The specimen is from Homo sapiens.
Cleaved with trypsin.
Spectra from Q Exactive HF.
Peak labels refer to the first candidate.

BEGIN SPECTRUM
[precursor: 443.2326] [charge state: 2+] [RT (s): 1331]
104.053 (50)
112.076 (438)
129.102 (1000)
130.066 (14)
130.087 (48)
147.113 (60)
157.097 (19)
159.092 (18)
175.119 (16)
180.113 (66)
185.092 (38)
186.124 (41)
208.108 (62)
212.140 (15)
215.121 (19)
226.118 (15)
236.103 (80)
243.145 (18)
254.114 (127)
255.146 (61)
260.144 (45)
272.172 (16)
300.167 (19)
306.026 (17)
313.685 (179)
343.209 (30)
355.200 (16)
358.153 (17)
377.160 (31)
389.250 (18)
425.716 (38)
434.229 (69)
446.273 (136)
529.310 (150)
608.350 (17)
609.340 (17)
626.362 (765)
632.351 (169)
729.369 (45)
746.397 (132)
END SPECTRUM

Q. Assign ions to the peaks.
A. {"y1": 147.113, "y4": 389.250, "y5": 446.273, "y6": 632.351, "y7": 746.397, "b2": 254.114, "y1-H2O": 129.102, "y1-NH3": 130.087, "y7-NH3": 729.369, "b2-H2O": 236.103, "a1": 112.076, "a2": 226.118, "precursor-H2O++": 434.229, "GGK internal": 243.145, "GGGK internal": 300.167, "NWG internal": 358.153, "imm(W)": 159.092}

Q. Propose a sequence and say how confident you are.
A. (ac)-PNWGGGKK
How sure: high, 99%

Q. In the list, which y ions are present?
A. y1, y4, y5, y6 and y7.